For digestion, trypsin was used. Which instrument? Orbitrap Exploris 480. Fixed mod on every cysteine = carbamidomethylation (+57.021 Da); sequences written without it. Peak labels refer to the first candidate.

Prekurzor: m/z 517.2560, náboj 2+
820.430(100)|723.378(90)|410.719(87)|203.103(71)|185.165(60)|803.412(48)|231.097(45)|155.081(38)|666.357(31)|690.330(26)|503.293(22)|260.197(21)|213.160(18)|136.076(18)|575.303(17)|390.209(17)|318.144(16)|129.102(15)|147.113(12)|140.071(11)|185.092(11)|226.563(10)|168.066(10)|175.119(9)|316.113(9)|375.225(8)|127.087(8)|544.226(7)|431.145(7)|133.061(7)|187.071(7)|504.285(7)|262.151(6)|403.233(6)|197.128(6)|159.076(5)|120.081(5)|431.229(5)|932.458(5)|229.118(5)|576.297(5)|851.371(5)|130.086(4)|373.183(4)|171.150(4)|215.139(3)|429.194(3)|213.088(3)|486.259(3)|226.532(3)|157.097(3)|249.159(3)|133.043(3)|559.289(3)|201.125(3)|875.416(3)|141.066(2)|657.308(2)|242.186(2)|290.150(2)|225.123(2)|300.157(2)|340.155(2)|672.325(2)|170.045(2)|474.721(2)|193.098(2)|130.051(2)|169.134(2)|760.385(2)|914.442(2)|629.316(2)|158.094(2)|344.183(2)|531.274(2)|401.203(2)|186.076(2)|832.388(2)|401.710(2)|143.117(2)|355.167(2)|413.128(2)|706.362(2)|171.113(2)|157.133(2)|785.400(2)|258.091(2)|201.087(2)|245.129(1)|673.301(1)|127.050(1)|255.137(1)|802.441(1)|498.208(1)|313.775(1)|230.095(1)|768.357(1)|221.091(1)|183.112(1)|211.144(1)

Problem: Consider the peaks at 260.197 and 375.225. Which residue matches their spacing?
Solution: Gap 115.028: aspartate (D), residue mass 115.027.

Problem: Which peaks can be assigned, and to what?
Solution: 147.113 = y1, 260.197 = y2, 375.225 = y3, 575.303 = y5, 690.330 = y6, 803.412 = y7, 932.458 = y8, 231.097 = b2, 344.183 = b3, 129.102 = y1-H2O, 130.086 = y1-NH3, 242.186 = y2-H2O, 486.259 = y4-H2O, 672.325 = y6-H2O, 673.301 = y6-NH3, 785.400 = y7-H2O, 914.442 = y8-H2O, 213.088 = b2-H2O, 203.103 = a2, 300.157 = internal-LDA, 316.113 = internal-DAE

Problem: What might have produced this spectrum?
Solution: {"TELDAEDLK": "99%"}